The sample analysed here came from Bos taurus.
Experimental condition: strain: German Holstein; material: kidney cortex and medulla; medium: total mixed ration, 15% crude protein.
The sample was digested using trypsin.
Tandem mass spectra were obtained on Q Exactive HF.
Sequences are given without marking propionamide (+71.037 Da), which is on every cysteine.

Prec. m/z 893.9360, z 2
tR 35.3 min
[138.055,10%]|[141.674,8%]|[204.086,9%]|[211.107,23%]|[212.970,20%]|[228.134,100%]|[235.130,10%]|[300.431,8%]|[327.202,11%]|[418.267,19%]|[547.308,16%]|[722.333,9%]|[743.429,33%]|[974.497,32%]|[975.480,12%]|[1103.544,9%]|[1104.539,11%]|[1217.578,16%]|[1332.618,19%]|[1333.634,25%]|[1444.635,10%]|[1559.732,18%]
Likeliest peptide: VQVQDNEGCPVEATVK (very strong)
Modifications: only the fixed ones | Elemental formula: C74H123N21O28S | Mass error: +0.4 ppm | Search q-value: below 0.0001 | Residues the ladder does not order: V1-Q2, G8-C9, P10-V11, A13-K16
Ions assigned:
[138.055,10%] = n/a|[141.674,8%] = n/a|[204.086,9%] = n/a|[211.107,23%] = b2-NH3|[212.970,20%] = n/a|[228.134,100%] = b2|[235.130,10%] = n/a|[300.431,8%] = n/a|[327.202,11%] = b3|[418.267,19%] = y4|[547.308,16%] = y5|[722.333,9%] = y13-NH3 2+|[743.429,33%] = y7|[974.497,32%] = y9|[975.480,12%] = n/a|[1103.544,9%] = y10|[1104.539,11%] = y10 isotope|[1217.578,16%] = y11|[1332.618,19%] = y12|[1333.634,25%] = n/a|[1444.635,10%] = n/a|[1559.732,18%] = y14